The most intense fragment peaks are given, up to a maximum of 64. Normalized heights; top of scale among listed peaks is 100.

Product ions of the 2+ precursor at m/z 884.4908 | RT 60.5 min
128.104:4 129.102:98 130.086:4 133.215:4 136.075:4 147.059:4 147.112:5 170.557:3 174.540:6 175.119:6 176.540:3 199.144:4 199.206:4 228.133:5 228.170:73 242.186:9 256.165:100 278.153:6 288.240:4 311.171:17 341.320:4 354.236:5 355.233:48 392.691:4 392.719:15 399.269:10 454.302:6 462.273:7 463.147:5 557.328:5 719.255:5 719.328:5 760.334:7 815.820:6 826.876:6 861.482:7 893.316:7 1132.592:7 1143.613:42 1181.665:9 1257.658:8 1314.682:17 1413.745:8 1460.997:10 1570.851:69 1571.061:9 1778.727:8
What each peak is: 147.112 = y1+ +K | 278.153 = y2+ +M | 462.273 = y4+ +AL | 861.482 = y8+ | 1143.613 = y11+ +PAN | 1257.658 = y12+ +N | 1314.682 = y13+ +G | 1413.745 = y14+ +V | 256.165 = b2+ +[+57.0215]-VV | 355.233 = b3+ +V | 454.302 = b4+ +V | 130.086 = y1-NH3+ | 129.102 = a1+ | 228.170 = a2+ | 199.144 = VV internal
Call: [+57.0215]-VVVVGNPANTNALALMK
Confidence: leaning, 70%
Measured neutral mass: 1766.967 Da

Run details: The analysed material came from Schistosoma mansoni. Sample conditions: material: esophageal fragment of adult worm; time: adult, 45 days after mouse infection. Digestion protease: trypsin. Mass spectrometer used: Q Exactive HF.